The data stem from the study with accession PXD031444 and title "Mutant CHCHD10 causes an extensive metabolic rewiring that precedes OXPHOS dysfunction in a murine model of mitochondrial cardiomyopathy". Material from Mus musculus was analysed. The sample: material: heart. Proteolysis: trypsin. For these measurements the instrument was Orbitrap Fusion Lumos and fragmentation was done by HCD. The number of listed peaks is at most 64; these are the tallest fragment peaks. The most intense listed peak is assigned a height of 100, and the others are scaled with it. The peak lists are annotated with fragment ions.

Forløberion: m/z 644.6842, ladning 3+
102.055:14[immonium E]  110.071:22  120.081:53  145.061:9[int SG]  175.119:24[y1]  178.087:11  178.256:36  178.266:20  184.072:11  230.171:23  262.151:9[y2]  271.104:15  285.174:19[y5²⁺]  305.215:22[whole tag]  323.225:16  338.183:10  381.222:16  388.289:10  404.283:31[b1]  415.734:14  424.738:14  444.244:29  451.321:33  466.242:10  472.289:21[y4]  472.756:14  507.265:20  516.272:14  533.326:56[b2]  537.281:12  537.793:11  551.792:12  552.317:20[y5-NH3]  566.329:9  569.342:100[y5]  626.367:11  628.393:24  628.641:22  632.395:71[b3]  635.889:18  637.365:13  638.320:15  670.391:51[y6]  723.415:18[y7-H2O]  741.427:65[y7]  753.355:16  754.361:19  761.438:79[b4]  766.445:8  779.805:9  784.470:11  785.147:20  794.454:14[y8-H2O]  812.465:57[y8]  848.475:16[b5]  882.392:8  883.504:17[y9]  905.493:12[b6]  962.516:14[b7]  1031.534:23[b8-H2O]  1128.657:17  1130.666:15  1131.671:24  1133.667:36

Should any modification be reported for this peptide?
Reportable modification: yes; a TMTpro tag on the N-terminus.

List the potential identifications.
[TMTpro]-VEVESGGSAAATPPLSR (confidence 99%)